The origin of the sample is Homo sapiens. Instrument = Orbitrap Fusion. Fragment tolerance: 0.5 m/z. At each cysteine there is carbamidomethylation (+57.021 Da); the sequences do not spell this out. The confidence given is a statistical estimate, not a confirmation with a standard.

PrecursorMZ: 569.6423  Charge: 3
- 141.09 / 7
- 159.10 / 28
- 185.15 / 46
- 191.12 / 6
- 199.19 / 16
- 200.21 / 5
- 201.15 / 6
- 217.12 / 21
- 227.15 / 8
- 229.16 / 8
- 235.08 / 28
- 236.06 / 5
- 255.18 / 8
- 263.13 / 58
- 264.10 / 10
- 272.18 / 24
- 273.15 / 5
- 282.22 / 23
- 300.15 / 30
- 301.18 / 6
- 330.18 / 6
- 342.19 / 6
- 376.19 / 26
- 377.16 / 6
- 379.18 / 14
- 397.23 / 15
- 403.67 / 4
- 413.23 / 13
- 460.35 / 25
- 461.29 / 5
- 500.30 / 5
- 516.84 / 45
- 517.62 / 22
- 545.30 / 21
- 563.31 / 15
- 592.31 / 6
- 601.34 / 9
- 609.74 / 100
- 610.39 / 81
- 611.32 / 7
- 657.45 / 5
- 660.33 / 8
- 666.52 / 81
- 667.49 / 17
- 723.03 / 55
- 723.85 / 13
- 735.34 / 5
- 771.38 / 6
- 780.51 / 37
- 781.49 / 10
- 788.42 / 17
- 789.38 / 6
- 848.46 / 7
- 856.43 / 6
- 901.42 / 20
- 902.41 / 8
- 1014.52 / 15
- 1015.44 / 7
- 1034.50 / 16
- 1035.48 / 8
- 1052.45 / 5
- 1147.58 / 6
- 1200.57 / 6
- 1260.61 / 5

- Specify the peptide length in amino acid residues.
  Residue count: 13.

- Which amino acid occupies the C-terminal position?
  Arginine, written R.

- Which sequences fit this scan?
  FDLLWLIQDR(+10.01)PDR(+10.01) (prob. 99%)

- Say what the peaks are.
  {"159.10": "imm. W", "185.15": "y1", "199.19": "y3^2", "235.08": "a2", "263.13": "b2", "282.22": "y4^2 or y2-H2O", "300.15": "y2", "376.19": "b3", "377.16": "b3 M+1", "379.18": "y3-H2O", "397.23": "y3", "403.67": "y6^2", "460.35": "y7^2", "516.84": "y8^2", "545.30": "y4-H2O", "563.31": "y4", "609.74": "y9^2", "660.33": "y5-H2O", "666.52": "y10^2", "723.03": "y11^2", "780.51": "y12^2", "788.42": "b6", "901.42": "b7 or y7-H2O", "1014.52": "y8-H2O", "1015.44": "y8-H2O M+1"}

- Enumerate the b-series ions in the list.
  b2, b3 and b6.

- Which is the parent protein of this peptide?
  DNA replication licensing factor MCM7 (MCM7, P33993), residues 515 to 527.